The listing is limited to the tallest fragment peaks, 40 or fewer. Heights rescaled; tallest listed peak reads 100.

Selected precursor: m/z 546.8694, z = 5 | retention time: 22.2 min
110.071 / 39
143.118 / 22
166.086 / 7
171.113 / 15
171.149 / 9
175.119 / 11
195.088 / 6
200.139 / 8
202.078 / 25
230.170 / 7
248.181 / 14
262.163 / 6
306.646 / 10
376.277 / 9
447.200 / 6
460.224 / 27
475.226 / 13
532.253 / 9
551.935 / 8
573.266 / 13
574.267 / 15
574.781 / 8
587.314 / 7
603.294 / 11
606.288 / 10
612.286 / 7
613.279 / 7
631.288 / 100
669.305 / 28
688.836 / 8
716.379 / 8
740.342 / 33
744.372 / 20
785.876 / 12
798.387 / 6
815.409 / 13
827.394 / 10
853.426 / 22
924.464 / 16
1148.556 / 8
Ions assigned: y1 (175.119) | y4 (475.226) | y5 (612.286) | y5^2+ (306.646) | y6 (669.305) | y7 (740.342) | y8 (853.426) | y9 (924.464) | y11 (1148.556) | y11^2+ (574.781) | y13^2+ (688.836) | y15^2+ (785.876) | y16^3+ (573.266) | y17^3+ (606.288) | b2 (460.224) | b3 (574.267) | b4 (631.288) | b5 (744.372) | b6 (815.409) | b4-H2O (613.279) | b6-NH3 (798.387) | a4 (603.294) | a5 (716.379) | internal-GL-CO (143.118) | internal-GL (171.113) | internal-GH (195.088) | Imm-H (110.071) | intact tag (230.170)
Peptide call: [+229.1629]-DDNGLAVVM[+15.9949]GHEVSHALAGHGNER
P(correct): 0.99
Modifications: a TMT 6/10/11-plex tag on the N-terminus and oxidation on M9 | Calculated monoisotopic mass: 2729.3143 Da | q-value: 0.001 | Precursor neutral mass: 2729.311 Da | Order not shown by the fragments: D1-D2, G10-H11, E12-V13, S14-H15, G21-E23

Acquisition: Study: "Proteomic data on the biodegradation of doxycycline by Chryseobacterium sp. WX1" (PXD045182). Species of origin: Chryseobacterium sp. P567. Proteins were subjected to digestion with trypsin. Peptides were fragmented with HCD and the spectra were recorded on Orbitrap Exploris 480.